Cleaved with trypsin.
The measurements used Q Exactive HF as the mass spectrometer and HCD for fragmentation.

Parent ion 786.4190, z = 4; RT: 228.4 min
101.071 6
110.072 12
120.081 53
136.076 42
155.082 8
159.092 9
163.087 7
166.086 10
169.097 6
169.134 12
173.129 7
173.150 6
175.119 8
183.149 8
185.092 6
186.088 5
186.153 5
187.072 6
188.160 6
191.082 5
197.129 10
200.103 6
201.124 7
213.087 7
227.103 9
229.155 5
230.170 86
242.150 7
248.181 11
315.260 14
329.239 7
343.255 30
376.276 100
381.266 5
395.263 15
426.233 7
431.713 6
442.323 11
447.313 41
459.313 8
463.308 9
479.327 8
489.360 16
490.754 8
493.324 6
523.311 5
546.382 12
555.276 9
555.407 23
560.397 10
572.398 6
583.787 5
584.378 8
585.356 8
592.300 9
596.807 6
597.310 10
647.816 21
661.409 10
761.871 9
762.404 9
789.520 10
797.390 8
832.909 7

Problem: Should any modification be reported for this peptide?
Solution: Yes, a TMT 6/10/11-plex tag on the N-terminus and a TMT 6/10/11-plex tag on K26.

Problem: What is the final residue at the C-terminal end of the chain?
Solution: It is lysine (K).

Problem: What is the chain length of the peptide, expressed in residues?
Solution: A total of 26 residues.

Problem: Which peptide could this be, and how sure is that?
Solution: [+229.1629]-VAGQHEEEGQLDAALSSIQAAFDVAK[+229.1629] (confidence 99%)

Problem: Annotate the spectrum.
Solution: immonium Q 101.071, immonium H 110.072, immonium F 120.081, whole tag 230.170, b1 329.239, y1 376.276, b6++ 426.233, y2 447.313, b7++ 490.754, y3 546.382, b8++ 555.276, b9++ 583.787, b4 585.356, b10++ 647.816, y4 661.409, b12++ 761.871, b13++ 797.390, b14++ 832.909

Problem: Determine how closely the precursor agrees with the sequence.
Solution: Error in ppm: +3.8 (calculated m/z 786.4160).

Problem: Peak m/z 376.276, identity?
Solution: The signal at m/z 376.276 is annotated y1: the last residue (K), charge 1+.

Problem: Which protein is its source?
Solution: EF-hand domain-containing protein (EHUX00137_LOCUS42624, A0A7S3TQY5), residues 47 to 72 (other genes whose proteins hold it: 2).